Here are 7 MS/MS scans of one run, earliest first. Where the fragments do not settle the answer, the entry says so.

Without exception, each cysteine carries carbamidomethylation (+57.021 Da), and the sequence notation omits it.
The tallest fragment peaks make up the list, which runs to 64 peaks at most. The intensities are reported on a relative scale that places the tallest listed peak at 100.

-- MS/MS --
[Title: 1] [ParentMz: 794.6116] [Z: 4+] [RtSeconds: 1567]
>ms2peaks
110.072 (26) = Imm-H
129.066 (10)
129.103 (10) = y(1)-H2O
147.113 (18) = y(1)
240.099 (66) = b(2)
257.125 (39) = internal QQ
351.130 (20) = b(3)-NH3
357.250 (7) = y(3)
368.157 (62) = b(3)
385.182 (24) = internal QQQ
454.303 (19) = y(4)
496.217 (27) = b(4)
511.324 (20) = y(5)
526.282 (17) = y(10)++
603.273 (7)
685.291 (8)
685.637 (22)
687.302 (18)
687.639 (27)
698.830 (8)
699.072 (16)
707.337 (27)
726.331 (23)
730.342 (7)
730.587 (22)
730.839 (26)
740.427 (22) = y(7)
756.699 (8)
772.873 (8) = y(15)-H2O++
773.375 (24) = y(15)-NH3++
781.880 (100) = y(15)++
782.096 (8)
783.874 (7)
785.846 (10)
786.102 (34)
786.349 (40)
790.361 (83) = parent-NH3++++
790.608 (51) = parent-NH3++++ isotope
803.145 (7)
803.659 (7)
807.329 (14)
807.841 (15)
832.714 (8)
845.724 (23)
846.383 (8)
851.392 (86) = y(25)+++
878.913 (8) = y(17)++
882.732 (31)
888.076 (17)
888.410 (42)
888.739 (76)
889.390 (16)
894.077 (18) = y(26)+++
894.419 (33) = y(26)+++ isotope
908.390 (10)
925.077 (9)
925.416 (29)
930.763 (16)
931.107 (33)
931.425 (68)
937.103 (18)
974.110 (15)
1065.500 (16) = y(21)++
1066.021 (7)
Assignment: (-17.03)-QQQQQGNNHTNGTGHPGNQDSSHTQGPPLK
Confidence: probable, 90%
Calculated mass: 3174.4212 Da | Mass error: -1.2 ppm | Matched intensity: 50% | Backbone bonds with an ion: 13 of 29 | Residues whose order the peaks leave open: Q1-Q2, G6-H9, T10-T13, G14-H15, P16-D20, S21-H23, T24-Q25, P28-L29

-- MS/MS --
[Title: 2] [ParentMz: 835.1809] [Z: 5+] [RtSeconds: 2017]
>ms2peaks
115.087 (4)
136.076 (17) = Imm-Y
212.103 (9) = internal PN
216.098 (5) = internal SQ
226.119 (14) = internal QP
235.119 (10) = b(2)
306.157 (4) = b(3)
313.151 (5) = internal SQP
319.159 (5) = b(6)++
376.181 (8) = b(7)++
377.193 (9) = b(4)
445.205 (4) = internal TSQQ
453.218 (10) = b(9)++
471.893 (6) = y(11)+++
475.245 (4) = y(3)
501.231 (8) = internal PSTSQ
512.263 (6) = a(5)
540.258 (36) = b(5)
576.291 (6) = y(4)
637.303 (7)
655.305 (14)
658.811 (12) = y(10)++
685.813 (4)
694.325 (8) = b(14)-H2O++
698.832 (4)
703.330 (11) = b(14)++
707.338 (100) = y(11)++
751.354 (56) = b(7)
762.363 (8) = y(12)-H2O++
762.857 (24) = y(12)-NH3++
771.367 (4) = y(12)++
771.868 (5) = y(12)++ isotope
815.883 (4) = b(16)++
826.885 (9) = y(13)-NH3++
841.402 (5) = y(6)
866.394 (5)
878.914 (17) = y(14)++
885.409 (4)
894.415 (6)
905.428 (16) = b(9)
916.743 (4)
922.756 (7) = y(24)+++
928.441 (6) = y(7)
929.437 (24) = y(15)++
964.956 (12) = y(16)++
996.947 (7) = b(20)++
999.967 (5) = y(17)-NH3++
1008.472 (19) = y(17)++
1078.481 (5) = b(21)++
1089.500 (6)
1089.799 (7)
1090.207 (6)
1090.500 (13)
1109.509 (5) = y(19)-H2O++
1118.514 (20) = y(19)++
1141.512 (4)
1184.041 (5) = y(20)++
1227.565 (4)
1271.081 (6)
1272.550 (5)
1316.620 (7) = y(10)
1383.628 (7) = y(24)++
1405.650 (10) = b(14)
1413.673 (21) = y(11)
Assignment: PHAAYPNPGPSTSQPQSSMGYSATSQQPPQYSHQTHRY isolated at M+1
Confidence: probable, 90%
Calculated mass: 4169.8675 Da | Matched intensity: 86% | Backbone bonds with an ion: 23 of 37 | Residues whose order the peaks leave open: P1-H2, P8-G9, P10-Q14, P15-Q16, S25-Q26, P29-Y31, H33-Q34, H36-Y38

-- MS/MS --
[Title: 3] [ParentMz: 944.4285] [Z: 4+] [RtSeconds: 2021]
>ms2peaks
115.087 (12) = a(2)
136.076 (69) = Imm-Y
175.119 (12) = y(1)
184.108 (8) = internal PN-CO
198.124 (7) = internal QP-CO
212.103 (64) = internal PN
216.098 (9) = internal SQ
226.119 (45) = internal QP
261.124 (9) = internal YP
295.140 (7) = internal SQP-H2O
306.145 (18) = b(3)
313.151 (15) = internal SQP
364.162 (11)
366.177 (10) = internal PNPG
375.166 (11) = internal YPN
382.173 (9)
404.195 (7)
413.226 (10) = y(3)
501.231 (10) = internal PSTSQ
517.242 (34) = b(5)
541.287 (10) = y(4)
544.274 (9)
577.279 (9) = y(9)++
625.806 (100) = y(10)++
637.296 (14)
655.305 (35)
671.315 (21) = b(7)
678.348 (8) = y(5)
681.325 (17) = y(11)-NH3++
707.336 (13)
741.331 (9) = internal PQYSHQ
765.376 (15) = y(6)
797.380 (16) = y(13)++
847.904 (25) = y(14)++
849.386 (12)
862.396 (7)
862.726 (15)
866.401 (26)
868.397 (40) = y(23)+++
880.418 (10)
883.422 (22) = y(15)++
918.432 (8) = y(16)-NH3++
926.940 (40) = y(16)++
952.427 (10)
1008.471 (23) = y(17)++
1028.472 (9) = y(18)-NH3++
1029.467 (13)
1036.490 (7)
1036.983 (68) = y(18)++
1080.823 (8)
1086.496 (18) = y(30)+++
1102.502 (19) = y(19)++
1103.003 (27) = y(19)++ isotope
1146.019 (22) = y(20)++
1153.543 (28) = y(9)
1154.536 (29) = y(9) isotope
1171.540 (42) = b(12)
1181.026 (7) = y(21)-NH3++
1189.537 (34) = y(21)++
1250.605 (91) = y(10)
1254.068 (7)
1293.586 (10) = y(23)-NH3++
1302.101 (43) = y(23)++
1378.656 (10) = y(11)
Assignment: AAYPNPGPSTSQPQSSMGYSATSQQPPQYSHQTHR isolated at M+1
Confidence: probable, 85%
Next best: something else - outside chance, 15%
Calculated mass: 3772.6924 Da | Matched intensity: 85% | Backbone bonds with an ion: 21 of 34 | Residues whose order the peaks leave open: A1-Y3, P4-N5, P6-G7, P8-Q12, P13-Q14, S23-Q24, P27-Y29, T33-H34

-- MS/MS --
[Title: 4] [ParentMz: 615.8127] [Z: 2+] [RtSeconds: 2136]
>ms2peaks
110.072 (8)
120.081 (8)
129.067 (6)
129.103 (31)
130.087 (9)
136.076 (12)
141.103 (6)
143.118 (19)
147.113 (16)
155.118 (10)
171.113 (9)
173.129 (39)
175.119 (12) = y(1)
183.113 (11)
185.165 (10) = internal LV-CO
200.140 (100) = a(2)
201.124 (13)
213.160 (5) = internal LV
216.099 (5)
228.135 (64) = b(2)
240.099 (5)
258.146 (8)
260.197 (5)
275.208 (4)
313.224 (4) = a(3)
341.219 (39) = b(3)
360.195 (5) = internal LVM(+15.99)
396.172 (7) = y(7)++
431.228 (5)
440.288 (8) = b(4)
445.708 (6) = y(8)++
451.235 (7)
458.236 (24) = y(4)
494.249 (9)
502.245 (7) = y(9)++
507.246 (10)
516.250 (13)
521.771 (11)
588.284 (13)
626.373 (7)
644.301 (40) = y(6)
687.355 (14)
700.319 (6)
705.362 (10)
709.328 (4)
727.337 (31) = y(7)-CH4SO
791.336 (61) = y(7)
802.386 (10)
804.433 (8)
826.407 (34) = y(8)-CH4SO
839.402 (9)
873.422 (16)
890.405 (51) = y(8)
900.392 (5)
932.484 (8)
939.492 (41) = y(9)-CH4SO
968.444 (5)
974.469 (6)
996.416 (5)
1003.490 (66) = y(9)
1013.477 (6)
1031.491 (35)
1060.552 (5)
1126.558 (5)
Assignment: NILVM(+15.99)GEGPER
Confidence: secure, 99%
Calculated mass: 1229.6074 Da | Mass error: +2.8 ppm | Matched intensity: 57% | Backbone bonds with an ion: 6 of 10 | Residues whose order the peaks leave open: N1-I2, G6-E7, G8-E10

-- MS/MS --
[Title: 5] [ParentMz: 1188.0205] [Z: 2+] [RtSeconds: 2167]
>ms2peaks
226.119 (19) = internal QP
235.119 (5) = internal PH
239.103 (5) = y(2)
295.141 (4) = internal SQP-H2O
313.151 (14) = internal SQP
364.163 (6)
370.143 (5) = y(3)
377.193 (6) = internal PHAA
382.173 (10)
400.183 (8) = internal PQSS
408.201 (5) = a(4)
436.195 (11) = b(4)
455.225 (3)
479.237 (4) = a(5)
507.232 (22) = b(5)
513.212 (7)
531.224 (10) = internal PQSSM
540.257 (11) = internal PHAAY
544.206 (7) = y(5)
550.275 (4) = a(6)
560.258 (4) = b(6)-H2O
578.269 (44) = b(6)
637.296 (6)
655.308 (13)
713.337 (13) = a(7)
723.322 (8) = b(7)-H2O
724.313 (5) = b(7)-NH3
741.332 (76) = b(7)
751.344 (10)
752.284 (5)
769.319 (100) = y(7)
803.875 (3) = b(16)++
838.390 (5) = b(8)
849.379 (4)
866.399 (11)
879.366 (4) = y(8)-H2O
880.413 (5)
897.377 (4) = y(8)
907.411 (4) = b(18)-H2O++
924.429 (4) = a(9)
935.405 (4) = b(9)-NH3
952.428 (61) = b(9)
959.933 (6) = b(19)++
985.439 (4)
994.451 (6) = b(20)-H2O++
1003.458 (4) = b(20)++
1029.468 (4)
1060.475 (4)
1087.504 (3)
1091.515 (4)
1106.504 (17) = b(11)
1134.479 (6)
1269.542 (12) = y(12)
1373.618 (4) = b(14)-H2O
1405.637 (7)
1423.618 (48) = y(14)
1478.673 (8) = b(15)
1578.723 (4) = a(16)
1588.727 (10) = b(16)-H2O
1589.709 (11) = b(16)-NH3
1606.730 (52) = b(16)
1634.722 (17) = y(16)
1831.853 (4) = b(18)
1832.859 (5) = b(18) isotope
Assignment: SNPHAAYPNPGPSTSQPQSSMGY
Confidence: secure, 99%
Calculated mass: 2374.0284 Da | Mass error: -0.8 ppm | Matched intensity: 86% | Backbone bonds with an ion: 13 of 22 | Residues whose order the peaks leave open: S1-H4, P10-G11, P12-S15, P17-Q18, G22-Y23

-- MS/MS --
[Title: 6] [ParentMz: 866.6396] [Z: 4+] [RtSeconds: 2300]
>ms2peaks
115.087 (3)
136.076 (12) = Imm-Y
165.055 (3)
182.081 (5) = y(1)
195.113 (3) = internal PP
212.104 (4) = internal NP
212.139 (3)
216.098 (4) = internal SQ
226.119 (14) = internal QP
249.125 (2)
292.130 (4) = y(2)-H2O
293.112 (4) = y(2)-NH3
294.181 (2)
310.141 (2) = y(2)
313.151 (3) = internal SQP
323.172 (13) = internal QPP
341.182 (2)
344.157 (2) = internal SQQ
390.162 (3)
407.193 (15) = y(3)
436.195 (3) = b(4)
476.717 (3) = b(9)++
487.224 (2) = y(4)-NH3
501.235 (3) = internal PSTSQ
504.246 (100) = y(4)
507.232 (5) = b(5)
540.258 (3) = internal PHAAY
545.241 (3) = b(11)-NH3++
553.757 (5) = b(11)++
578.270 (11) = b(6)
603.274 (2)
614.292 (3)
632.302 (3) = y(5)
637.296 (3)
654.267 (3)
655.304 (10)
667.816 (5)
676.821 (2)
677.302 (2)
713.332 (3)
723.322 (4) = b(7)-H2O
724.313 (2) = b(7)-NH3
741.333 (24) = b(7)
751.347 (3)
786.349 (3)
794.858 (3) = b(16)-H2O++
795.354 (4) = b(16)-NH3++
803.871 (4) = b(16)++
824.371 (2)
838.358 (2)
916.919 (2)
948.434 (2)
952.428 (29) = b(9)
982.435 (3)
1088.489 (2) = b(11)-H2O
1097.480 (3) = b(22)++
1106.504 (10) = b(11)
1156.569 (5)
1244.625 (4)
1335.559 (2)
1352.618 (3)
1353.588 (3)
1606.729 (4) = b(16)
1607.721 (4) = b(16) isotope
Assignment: SNPHAAYPNPGPSTSQPQSSMGYSATSQQPPQY isolated at M+1
Confidence: favoured, 75%
Next best: SNPHAAYPNPGPSTSQPQSSMGYSATSQ(+0.98)QPPQY - outside chance, 10%

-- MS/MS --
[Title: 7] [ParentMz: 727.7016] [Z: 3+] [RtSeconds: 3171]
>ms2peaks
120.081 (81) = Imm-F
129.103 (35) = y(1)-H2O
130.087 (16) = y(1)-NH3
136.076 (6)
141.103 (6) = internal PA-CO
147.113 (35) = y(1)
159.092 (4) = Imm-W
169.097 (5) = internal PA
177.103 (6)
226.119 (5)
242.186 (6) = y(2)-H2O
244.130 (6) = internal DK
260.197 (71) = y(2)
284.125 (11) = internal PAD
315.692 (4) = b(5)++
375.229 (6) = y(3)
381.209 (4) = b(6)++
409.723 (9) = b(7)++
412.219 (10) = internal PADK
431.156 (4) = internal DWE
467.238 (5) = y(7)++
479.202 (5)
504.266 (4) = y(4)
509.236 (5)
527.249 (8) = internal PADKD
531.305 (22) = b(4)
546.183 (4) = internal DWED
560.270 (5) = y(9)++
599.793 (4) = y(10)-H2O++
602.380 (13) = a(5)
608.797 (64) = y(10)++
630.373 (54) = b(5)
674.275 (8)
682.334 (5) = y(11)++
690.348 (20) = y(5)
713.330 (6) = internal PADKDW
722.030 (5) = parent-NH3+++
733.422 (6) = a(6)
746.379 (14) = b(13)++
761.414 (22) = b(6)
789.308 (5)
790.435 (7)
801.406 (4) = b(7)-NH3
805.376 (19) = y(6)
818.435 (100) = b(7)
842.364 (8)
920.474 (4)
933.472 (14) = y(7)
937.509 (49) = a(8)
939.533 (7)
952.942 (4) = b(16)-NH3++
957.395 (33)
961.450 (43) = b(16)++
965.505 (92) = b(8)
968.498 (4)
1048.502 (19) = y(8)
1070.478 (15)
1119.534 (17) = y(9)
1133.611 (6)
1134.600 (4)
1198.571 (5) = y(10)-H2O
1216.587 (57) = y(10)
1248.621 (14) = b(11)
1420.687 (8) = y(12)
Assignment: RIFNVMGFPADKDWEDIK
Confidence: secure, 99%
Calculated mass: 2180.0725 Da | Mass error: +4.8 ppm | Matched intensity: 89% | Backbone bonds with an ion: 14 of 17 | Residues whose order the peaks leave open: R1-N4

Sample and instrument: organism=Homo sapiens. Which fragmentation method? HCD.